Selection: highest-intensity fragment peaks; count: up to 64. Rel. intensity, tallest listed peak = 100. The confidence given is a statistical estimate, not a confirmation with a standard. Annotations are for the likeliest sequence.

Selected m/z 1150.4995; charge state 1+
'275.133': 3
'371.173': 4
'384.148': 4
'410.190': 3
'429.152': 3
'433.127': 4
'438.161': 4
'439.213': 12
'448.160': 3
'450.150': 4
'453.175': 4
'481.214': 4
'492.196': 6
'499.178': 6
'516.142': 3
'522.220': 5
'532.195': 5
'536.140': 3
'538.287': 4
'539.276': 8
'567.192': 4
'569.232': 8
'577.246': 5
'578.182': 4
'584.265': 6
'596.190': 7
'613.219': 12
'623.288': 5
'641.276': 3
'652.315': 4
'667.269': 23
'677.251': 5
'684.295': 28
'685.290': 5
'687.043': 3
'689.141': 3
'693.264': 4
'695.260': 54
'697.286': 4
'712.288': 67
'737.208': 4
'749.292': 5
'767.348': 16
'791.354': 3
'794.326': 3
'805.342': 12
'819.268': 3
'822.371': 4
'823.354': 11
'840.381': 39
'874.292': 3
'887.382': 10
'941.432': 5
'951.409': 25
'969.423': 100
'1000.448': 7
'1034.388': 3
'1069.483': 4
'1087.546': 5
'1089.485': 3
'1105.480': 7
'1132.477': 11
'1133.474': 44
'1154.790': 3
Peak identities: 439.213 y3; 538.287 y4; 652.315 y5; 767.348 y6; 384.148 b3; 499.178 b4; 613.219 b5; 712.288 b6; 840.381 b7; 969.423 b8; 596.190 b5-NH3; 695.260 b6-NH3; 822.371 b7-H2O; 823.354 b7-NH3; 951.409 b8-H2O; 684.295 a6; 941.432 a8; 1132.477 parent-H2O; 1133.474 parent-NH3; 685.290 a6 iso1
Assignment: YGYDNVKEY - 99%
Precursor mass error: -4.9 ppm | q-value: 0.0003 | Protein match: Cell division cycle-associated 7-like protein (CDCA7L, Q96GN5) | Protein positions: 434-442 | Residues the ladder does not order: Y1-Y3

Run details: The origin of the sample is Homo sapiens. Sample conditions: material: pleural effusion cells; clinical group: epithelioid malignant pleural mesothelioma; extract: HLA class I peptides (W6/32 immunoprecipitation). Protease digestion: not performed. For these measurements the instrument was Bruker Daltonics timsTOF series.